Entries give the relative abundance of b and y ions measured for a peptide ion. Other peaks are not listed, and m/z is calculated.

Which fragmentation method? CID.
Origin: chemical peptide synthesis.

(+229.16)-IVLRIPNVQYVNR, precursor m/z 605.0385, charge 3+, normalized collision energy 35
175.119 5 y1
276.150 1 y4(2+)
289.162 3 y2
340.180 1 y5(2+)
343.254 19 b1
356.258 38 b4(2+)
388.230 4 y3
389.714 4 y6(2+)
412.800 4 b5(2+)
442.323 23 b2
446.735 11 y7(2+)
461.326 4 b6(2+)
495.262 18 y8(2+)
518.347 30 b7(2+)
551.294 29 y4
555.407 25 b3
567.882 28 b8(2+)
629.854 4 y10(2+)
631.911 50 b9(2+)
679.352 21 y5
686.396 14 y11(2+)
711.508 2 b4
713.443 36 b10(2+)
735.931 30 y12(2+)
762.977 52 b11(2+)
778.421 12 y6
819.998 100 b12(2+)
824.592 4 b5
892.464 6 y7
989.516 23 y8
1035.688 2 b7
1102.600 8 y9
1425.878 1 b10

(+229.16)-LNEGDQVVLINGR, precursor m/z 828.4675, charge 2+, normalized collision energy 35
343.254 14 b1
346.183 6 y3
385.748 1 y7(2+)
457.297 13 b2
459.267 9 y4
572.352 20 y5
586.340 25 b3
643.361 6 b4
657.344 1 y12(2+)
671.420 16 y6
758.388 100 b5
770.488 9 y7
886.447 23 b6
898.547 90 y8
985.515 29 b7
1013.574 5 y9
1070.595 36 y10
1084.584 32 b8
1197.668 25 b9
1199.638 10 y11
1310.752 14 b10
1313.681 33 y12
1424.795 3 b11
1481.816 7 b12

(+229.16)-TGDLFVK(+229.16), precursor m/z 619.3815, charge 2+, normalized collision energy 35
331.218 5 b1
376.276 22 y1
388.239 3 b2
475.344 13 y2
503.266 100 b3
622.413 1 y3
735.497 81 y4
763.419 15 b5
850.524 3 y5
862.487 15 b6
907.545 11 y6

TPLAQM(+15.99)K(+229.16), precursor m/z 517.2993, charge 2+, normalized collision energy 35
199.108 9 b2
312.192 46 b3
361.707 21 y4(2+)
376.276 79 y1
383.229 51 b4
418.249 85 y5(2+)
466.775 92 y6(2+)
511.287 19 b5
523.311 37 y2
651.370 100 y3
658.323 26 b6
722.407 97 y4
835.491 23 y5

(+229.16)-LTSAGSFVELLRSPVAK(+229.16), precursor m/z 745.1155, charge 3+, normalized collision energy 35
343.254 15 b1
376.276 15 y1
443.787 2 y6(2+)
444.302 8 b2
447.313 19 y2
500.329 3 y7(2+)
531.334 8 b3
546.381 5 y3
556.871 31 y8(2+)
602.371 8 b4
621.393 2 y9(2+)
643.434 48 y4
659.393 6 b5
670.927 3 y10(2+)
730.466 47 y5
746.425 2 b6
752.440 21 b12(2+)
787.977 8 y12(2+)
795.956 13 b13(2+)
816.488 21 y13(2+)
844.483 2 b14(2+)
852.006 18 y14(2+)
886.567 8 y6
893.493 23 b7
895.522 35 y15(2+)
929.535 16 b16(2+)
946.046 100 y16(2+)
992.561 10 b8
999.651 3 y7
1112.735 3 y8
1121.604 24 b9
1234.688 6 b10
1241.778 3 y9
1347.772 3 b11

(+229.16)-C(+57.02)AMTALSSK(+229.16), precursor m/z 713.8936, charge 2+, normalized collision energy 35
376.276 20 y1
390.201 27 b1
461.238 24 b2
463.308 19 y2
550.340 42 y3
592.278 28 b3
663.424 100 y4
693.326 27 b4
734.461 27 y5
764.363 29 b5
835.509 37 y6
877.447 32 b6
964.479 16 b7
966.549 31 y7
1037.586 35 y8
1051.511 7 b8

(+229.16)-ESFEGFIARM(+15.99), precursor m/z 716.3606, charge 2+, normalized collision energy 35
322.154 2 y2
359.213 21 b1
393.191 3 y3
446.245 10 b2
506.276 4 y4
593.313 16 b3
633.838 100 b9(2+)
653.344 3 y5
710.365 17 y6
722.356 31 b4
779.377 11 b5
839.408 9 y7
926.446 36 b6
986.476 9 y8
1039.530 31 b7
1073.508 23 y9
1110.567 19 b8
1266.668 3 b9

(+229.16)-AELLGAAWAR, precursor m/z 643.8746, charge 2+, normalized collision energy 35
246.156 3 y2
301.207 22 b1
316.169 3 y6(2+)
429.253 6 y8(2+)
430.250 69 b2
432.235 6 y3
503.272 8 y4
543.334 51 b3
574.310 9 y5
631.331 45 y6
656.418 32 b4
713.440 35 b5
744.415 43 y7
784.477 53 b6
855.514 100 b7
857.499 58 y8
986.542 37 y9
1041.593 19 b8
1112.630 31 b9

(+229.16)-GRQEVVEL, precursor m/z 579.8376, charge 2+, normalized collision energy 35
287.192 1 b1
350.701 21 b4(2+)
400.235 12 b5(2+)
443.293 2 b2
449.769 32 b6(2+)
514.290 100 b7(2+)
700.394 3 b4
799.462 6 b5
898.531 10 b6
1027.573 2 b7

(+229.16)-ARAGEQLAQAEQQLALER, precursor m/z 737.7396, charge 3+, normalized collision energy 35
229.158 1 b2(2+)
293.187 2 b4(2+)
301.207 1 b1
304.162 6 y2
357.708 20 b5(2+)
417.246 14 y3
421.738 40 b6(2+)
457.308 4 b2
478.280 33 b7(2+)
488.283 34 y4
513.798 51 b8(2+)
528.346 2 b3
529.285 2 y9(2+)
577.828 100 b9(2+)
585.367 4 b4
593.315 1 y10(2+)
601.367 33 y5
613.346 50 b10(2+)
677.867 61 b11(2+)
714.410 10 b5
729.425 12 y6
741.897 14 b12(2+)
805.926 87 b13(2+)
842.468 16 b6
857.484 52 y7
862.468 53 b14(2+)
897.987 66 b15(2+)
954.529 23 b16(2+)
955.552 23 b7
986.527 54 y8
1019.050 30 b17(2+)
1026.589 38 b8
1057.564 66 y9
1154.648 10 b9
1185.622 25 y10
1225.685 6 b10
1256.659 15 y11
1354.728 7 b11
1369.743 4 y12
1482.786 2 b12
1497.802 4 y13

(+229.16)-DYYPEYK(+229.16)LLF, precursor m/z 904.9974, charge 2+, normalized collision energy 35
345.197 25 b1
508.260 35 b2
521.313 1 y6(2+)
671.324 62 b3
709.374 60 b7(2+)
749.512 10 y4
765.916 87 b8(2+)
768.377 4 b4
822.458 100 b9(2+)
897.419 7 b5
912.576 15 y5
1041.618 3 y6
1060.483 7 b6
1138.671 95 y7
1301.734 22 y8
1464.798 17 y9